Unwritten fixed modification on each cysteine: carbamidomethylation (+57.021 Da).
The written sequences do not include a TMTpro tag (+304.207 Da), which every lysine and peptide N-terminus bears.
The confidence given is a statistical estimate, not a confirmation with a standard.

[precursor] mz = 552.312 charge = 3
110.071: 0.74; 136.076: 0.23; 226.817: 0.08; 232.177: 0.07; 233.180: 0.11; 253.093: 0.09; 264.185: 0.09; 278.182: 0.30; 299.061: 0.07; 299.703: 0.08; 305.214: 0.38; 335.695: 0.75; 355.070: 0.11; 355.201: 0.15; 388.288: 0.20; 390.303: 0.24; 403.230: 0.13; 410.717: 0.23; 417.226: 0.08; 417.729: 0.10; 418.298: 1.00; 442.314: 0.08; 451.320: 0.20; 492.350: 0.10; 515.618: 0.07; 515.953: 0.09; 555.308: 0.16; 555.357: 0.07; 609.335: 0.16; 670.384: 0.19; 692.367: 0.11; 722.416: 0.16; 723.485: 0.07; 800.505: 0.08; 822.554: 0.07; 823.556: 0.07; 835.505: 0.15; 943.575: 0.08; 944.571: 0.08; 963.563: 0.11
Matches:
1. YSHQLLYATVR	0.98
Molecular formula: C70[13C]7H120N18[15N]2O20
Monoisotopic mass: 1653.9163 Da
Cleavages seen: 5 of 10
Residues the ladder does not order: Y1-S2, Y7-R11
Peak labels: 110.071 -> imm. H | 136.076 -> imm. Y | 305.214 -> cleaved tag | 410.717 -> b4^2+ | 555.308 -> b2 | 609.335 -> y5 | 692.367 -> b3 | 722.416 -> y6 | 835.505 -> y7 | 963.563 -> y8

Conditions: Peptides were produced with trypsin as the protease. The peptides were measured on Orbitrap Fusion Lumos.